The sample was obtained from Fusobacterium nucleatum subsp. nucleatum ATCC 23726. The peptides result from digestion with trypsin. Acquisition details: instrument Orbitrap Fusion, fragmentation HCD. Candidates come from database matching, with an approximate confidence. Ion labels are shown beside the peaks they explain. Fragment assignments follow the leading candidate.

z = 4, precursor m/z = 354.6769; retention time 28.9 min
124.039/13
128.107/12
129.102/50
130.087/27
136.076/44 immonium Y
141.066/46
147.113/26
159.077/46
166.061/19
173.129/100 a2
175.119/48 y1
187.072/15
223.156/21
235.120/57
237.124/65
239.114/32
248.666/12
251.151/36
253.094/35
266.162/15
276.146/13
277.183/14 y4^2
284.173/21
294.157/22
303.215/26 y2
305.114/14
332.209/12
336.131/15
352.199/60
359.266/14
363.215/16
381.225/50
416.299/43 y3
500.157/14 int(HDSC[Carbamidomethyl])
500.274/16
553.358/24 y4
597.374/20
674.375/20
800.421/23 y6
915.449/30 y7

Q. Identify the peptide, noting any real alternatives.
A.
#1 VTYHDSC[Carbamidomethyl]HLKR (0.99)